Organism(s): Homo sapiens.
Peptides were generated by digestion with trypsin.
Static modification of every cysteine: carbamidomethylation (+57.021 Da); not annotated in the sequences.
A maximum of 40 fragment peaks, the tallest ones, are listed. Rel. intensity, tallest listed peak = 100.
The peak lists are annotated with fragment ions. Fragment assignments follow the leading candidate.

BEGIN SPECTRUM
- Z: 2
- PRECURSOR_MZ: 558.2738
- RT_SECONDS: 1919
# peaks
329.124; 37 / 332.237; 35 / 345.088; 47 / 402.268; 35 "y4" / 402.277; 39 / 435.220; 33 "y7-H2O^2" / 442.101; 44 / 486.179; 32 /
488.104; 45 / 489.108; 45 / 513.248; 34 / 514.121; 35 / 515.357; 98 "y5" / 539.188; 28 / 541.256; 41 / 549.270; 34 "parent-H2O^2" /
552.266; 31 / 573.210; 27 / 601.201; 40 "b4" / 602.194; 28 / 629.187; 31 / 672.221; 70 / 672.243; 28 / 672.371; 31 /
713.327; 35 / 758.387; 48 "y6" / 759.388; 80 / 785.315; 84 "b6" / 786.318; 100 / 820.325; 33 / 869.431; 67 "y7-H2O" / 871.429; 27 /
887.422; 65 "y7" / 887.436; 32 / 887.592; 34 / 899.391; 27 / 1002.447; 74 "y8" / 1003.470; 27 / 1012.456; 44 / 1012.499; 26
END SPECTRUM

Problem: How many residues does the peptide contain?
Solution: 9 amino acid residues.

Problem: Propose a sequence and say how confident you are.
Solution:
1) LDEY[+79.9663]IAIAK	high

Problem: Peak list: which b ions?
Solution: b4 and b6.